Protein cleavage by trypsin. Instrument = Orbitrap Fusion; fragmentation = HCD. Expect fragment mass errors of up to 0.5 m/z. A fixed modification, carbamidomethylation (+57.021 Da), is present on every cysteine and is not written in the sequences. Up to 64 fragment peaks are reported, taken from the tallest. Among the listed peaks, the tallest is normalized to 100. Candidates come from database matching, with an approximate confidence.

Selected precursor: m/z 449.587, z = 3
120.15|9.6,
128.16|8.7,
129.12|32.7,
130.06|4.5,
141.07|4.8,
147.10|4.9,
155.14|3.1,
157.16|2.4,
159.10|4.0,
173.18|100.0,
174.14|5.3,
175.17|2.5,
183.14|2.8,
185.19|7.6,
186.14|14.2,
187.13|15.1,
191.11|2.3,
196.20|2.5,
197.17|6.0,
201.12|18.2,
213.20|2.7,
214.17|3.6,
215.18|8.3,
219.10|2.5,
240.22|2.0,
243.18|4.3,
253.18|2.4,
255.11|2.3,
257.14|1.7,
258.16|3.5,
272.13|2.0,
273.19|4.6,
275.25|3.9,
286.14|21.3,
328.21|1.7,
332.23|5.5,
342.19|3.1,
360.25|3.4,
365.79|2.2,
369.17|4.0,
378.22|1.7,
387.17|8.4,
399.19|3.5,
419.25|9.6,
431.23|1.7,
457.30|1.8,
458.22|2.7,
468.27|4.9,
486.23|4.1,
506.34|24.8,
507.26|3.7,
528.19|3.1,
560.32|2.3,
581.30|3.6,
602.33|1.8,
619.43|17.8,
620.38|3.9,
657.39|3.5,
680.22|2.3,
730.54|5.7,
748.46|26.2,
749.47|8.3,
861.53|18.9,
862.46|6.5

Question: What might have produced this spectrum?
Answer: {"TVADVIEISSGKK": 0.99}

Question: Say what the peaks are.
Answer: 147.10 (y(1)); 275.25 (y(2)); 332.23 (y(3)); 419.25 (y(4)); 506.34 (y(5)); 619.43 (y(6)); 748.46 (y(7)); 861.53 (y(8)); 201.12 (b(2)); 272.13 (b(3)); 387.17 (b(4)); 486.23 (b(5)); 129.12 (y(1)-H2O); 258.16 (y(2)-NH3); 183.14 (b(2)-H2O); 369.17 (b(4)-H2O); 468.27 (b(5)-H2O); 581.30 (b(6)-H2O); 173.18 (a(2)); 507.26 (y(5) 13C); 620.38 (y(6) 13C); 749.47 (y(7) 13C); 862.46 (y(8) 13C)